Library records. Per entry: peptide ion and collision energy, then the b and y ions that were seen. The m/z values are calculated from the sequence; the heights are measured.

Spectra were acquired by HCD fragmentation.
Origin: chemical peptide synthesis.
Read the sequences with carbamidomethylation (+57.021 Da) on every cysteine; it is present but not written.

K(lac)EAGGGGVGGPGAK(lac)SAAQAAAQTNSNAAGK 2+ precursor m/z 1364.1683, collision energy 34
-----
147.113 7 [y1]
204.134 42 [y2]
275.171 49 [y3]
330.166 34 [b2]
346.208 48 [y4]
401.203 40 [b3]
458.225 16 [b4]
460.251 43 [y5]
547.283 52 [y6]
629.289 30 [b7]
661.326 65 [y7]
728.357 35 [b8]
762.374 94 [y8]
785.379 20 [b9]
842.400 13 [b10]
890.433 58 [y9]
943.472 19 [y20++]
961.470 100 [y10]
1032.507 99 [y11]
1067.512 15 [b13]
1103.544 79 [y12]
1231.603 31 [y13]
1267.628 17 [b14]
1302.640 60 [y14]
1373.677 34 [y15]
1425.697 11 [b16]
1460.709 82 [y16]
1660.825 16 [y17]
1885.936 17 [y20]
-----

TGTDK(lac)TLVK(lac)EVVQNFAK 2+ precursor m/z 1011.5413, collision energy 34
-----
147.113 14 [y1]
159.076 15 [b2]
218.150 19 [y2]
260.124 9 [b3]
365.218 23 [y3]
375.151 18 [b4]
479.261 47 [y4]
575.267 20 [b5]
607.320 51 [y5]
609.317 2 [b10++]
676.315 12 [b6]
706.388 51 [y6]
724.411 5 [y12++]
789.399 17 [b7]
805.457 31 [y7]
888.467 13 [b8]
934.499 56 [y8]
1088.583 5 [b9]
1134.615 100 [y9]
1217.626 8 [b10]
1233.684 63 [y10]
1316.694 2 [b11]
1346.768 42 [y11]
1447.816 32 [y12]
1647.932 5 [y13]
1762.958 2 [y14]
-----

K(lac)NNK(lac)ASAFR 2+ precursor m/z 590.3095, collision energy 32
-----
175.119 75 [y1]
276.150 9 [y5++]
315.166 67 [b2]
322.187 19 [y2]
393.224 38 [y3]
429.209 30 [b3]
480.257 68 [y4]
490.251 8 [y8++]
503.254 13 [b8++]
551.294 100 [y5]
629.325 22 [b4]
700.362 5 [b5]
751.410 61 [y6]
787.394 4 [b6]
858.432 3 [b7]
865.453 69 [y7]
979.496 56 [y8]
1005.500 2 [b8]
-----

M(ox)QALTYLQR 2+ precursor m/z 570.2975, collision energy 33
-----
175.119 34 [y1]
276.101 37 [b2]
303.178 11 [y2]
340.690 1 [y5++]
347.138 41 [b3]
416.262 16 [y3]
460.222 3 [b4]
579.325 33 [y4]
680.373 77 [y5]
724.333 1 [b6]
793.457 79 [y6]
864.494 100 [y7]
992.552 15 [y8]
-----

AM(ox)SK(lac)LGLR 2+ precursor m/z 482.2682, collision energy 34
-----
175.119 100 [y1]
219.080 16 [b2]
288.203 12 [y2]
345.224 29 [y3]
458.309 37 [y4]
658.425 21 [y5]
676.333 7 [b6]
745.457 99 [y6]
-----

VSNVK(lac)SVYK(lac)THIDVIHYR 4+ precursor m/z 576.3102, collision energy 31
-----
175.119 58 [y1]
187.108 49 [b2]
238.124 11 [y3++]
301.151 23 [b3]
344.200 26 [y5++]
506.268 98 [y11+++]
526.785 44 [y8++]
588.325 32 [y4]
600.335 11 [b5]
668.030 15 [y15+++]
677.367 17 [y10++]
687.394 42 [y5]
750.906 17 [b12++]
758.899 94 [y11++]
802.421 22 [y6]
808.420 58 [b13++]
808.433 58 [y12++]
851.949 100 [y13++]
915.505 22 [y7]
952.007 30 [y14++]
1052.564 13 [y8]
1153.611 32 [y9]
-----

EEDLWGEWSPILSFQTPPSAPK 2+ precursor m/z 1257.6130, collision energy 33
-----
147.113 6 [y1]
244.166 12 [y2]
259.092 7 [b2]
315.203 4 [y3]
374.119 15 [b3]
487.203 6 [b4]
499.287 9 [y5]
596.340 100 [y6]
697.388 12 [y7]
730.304 6 [b6]
825.446 4 [y8]
859.347 7 [b7]
972.515 11 [y9]
1059.547 18 [y10]
1172.631 7 [y11]
1382.768 30 [y13]
1469.800 15 [y14]
1655.879 9 [y15]
1841.943 5 [y17]
-----

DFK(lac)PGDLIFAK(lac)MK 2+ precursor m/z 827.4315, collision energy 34
-----
147.113 10 [y1]
263.103 7 [b2]
278.153 6 [y2]
463.219 50 [b3]
478.269 16 [y3]
549.307 17 [y4]
596.326 5 [y10++]
696.375 32 [y5]
696.384 32 [y11++]
809.459 12 [y6]
922.543 8 [y7]
1037.570 4 [y8]
1094.591 11 [y9]
1191.644 100 [y10]
-----

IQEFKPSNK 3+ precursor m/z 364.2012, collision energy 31
-----
147.113 37 [y1]
223.124 14 [y4++]
242.150 22 [b2]
261.156 15 [y2]
287.171 2 [y5++]
348.188 13 [y3]
360.706 13 [y6++]
371.193 12 [b3]
425.227 9 [y7++]
445.241 100 [y4]
489.256 22 [y8++]
573.336 14 [y5]
646.356 1 [b5]
720.404 15 [y6]
849.446 4 [y7]
-----

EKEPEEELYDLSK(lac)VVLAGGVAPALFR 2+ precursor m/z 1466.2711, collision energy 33
-----
175.119 82 [y1]
258.145 22 [b2]
387.187 20 [b3]
603.361 50 [y5]
674.398 34 [y6]
887.510 81 [y9]
958.547 92 [y10]
1071.631 73 [y11]
1170.699 100 [y12]
1262.542 15 [b10]
1269.768 60 [y13]
1469.884 32 [y14]
1556.916 57 [y15]
1670.000 44 [y16]
1785.027 27 [y17]
1948.090 24 [y18]
-----

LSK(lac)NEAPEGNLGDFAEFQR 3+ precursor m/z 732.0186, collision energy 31
-----
175.119 45 [y1]
201.123 11 [b2]
303.178 11 [y2]
325.666 1 [y5++]
401.239 18 [b3]
406.711 1 [b7++]
450.246 25 [y3]
456.714 2 [y7++]
485.225 1 [y8++]
499.743 1 [b9++]
515.282 14 [b4]
541.767 2 [y9++]
556.765 5 [b10++]
579.289 29 [y4]
613.307 9 [b11++]
641.817 1 [b12++]
644.325 11 [b5]
650.326 43 [y5]
699.331 6 [b13++]
715.362 57 [b6]
740.347 11 [y13++]
775.865 2 [y14++]
797.394 38 [y6]
872.905 1 [b16++]
912.421 30 [y7]
969.442 100 [y8]
997.466 3 [y17++]
998.479 6 [b9]
1082.526 18 [y9]
1112.522 11 [b10]
1196.569 1 [y10]
1253.591 4 [y11]
1397.654 2 [b13]
1550.723 1 [y14]
1615.760 1 [b15]
-----

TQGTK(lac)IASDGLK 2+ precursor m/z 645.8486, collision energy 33
-----
147.113 19 [y1]
230.114 53 [b2]
260.197 9 [y2]
287.135 14 [b3]
317.218 36 [y3]
388.183 3 [b4]
432.245 31 [y4]
452.261 7 [y8++]
519.277 40 [y5]
588.299 5 [b5]
590.314 64 [y6]
595.325 3 [y11++]
703.398 40 [y7]
903.515 26 [y8]
1004.562 14 [y9]
1061.584 100 [y10]
-----

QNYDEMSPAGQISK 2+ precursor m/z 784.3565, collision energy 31
-----
147.113 17 [y1]
234.145 36 [y2]
243.109 50 [b2]
347.229 21 [y3]
406.172 9 [b3]
475.287 7 [y4]
521.199 2 [b4]
532.309 23 [y5]
603.346 3 [y6]
650.242 4 [b5]
700.399 100 [y7]
787.431 61 [y8]
918.471 19 [y9]
1047.514 11 [y10]
1162.541 13 [y11]
1221.484 4 [b11]
1325.604 4 [y12]
1439.647 1 [y13]
-----